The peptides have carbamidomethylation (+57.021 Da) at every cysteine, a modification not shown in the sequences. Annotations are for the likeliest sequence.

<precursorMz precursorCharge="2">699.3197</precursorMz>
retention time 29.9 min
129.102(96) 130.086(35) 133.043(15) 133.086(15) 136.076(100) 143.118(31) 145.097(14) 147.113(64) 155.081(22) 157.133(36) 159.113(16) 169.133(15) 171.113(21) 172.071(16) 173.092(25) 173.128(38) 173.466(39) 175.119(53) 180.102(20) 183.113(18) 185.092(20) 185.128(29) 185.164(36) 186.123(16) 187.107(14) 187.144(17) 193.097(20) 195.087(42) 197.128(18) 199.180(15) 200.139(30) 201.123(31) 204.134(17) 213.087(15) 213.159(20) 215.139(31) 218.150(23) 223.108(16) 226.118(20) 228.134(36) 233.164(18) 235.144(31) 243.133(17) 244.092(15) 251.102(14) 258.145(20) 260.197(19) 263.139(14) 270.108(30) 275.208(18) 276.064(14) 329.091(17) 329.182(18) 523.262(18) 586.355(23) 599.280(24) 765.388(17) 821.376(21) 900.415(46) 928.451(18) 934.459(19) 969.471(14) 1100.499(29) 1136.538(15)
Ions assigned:
| m/z | ion |
|---|---|
| 175.119 | y1 |
| 523.262 | y4 |
| 765.388 | y6 |
| 928.451 | y7 |
| 1100.499 | y9 |
| 599.280 | y10++ |
| 173.092 | a2 |
| 136.076 | imm Y |
Assignment: EAPGDYELYQGR - 0.99
Chemical formula: C61H88N16O22; Calculated monoisotopic mass: 1396.6259 Da; Error: -0.8 ppm; Share of listed intensity explained: 17%; Backbone bonds with an ion: 6 of 11; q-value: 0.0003; Precursor neutral mass: 1396.625 Da; Residues whose order the peaks leave open: E1-A2, G4-D5, E7-L8, Y9-G11

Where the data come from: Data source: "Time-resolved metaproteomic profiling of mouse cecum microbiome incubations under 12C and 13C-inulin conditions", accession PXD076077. Digestion of the proteins employed trypsin. Setup: Orbitrap Fusion, HCD.